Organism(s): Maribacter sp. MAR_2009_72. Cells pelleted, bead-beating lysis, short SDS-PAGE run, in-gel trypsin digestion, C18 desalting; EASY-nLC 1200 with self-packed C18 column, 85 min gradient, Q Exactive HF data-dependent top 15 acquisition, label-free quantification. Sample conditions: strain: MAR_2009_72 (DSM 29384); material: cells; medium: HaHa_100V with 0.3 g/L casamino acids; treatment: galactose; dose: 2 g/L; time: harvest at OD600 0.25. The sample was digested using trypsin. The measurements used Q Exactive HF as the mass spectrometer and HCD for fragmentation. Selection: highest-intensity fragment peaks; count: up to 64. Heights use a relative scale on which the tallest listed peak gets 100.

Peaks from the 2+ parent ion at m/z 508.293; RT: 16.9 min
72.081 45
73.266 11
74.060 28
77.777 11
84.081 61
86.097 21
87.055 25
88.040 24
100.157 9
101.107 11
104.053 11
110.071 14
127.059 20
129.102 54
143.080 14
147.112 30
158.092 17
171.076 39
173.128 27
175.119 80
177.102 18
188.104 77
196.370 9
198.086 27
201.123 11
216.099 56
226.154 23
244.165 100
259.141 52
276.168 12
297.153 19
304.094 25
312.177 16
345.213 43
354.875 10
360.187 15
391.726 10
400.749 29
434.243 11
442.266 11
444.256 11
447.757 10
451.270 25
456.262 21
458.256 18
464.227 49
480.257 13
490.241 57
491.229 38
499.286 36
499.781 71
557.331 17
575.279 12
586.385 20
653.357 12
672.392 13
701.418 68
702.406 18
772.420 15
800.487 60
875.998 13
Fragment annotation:
147.11	y(1)
244.17	y(2)
345.21	y(3)
586.39	y(5)
701.42	y(6)
800.49	y(7)
400.75	y(7)^2
451.27	y(8)^2
216.10	b(2)
772.42	b(7)
129.10	y(1)-18
226.15	y(2)-18
442.27	y(8)-18^2
198.09	b(2)-18
297.15	b(3)-18
653.36	b(6)-18
87.06	a(1)
188.10	a(2)
499.29	parent-18^2
499.78	parent-17^2
173.13	internal-TV-28
201.12	internal-TV
72.08	imm V
74.06	imm T
84.08	imm K-17
86.10	imm L/I
88.04	imm D
101.11	imm K
Ranking:
#1 NTVDKITPK (99%)
Modified residues: none
Chemical formula: C44H78N12O15
Monoisotopic mass: 1014.5710 Da
Observed mass: 1014.571 Da
Order not shown by the fragments: K5-I6